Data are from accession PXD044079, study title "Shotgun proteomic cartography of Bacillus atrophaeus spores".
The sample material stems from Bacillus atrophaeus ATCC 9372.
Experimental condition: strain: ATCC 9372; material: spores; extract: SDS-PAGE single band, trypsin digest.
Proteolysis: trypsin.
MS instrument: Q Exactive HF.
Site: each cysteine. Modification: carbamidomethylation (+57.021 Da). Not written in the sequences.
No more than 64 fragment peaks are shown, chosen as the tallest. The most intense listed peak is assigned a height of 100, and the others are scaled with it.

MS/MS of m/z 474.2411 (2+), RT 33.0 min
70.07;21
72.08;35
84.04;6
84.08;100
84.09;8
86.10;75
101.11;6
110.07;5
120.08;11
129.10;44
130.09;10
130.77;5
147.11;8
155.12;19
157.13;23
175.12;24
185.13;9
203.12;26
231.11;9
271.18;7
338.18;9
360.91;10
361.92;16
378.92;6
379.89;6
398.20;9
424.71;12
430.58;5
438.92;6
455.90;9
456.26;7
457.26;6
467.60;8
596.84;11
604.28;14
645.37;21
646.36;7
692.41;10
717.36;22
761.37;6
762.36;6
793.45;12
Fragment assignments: 175.12: y1 +R; 338.18: y2 +Y; 604.28: y4 +EH; 717.36: y5 +L; 424.71: y6^2 +M; 231.11: b2 +VM; 203.12: a2; 72.08: imm V; 84.04: imm E-H2O; 86.10: imm L/I; 110.07: imm H
Best hit: VMLEHYR (prob. 0.99)
Modified residues: none; Molecular formula: C42H66N12O11S; Calculated monoisotopic mass: 946.4695 Da; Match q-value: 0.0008; Species: Bacillus atrophaeus; Order not fixed by the main ion series: E4-H5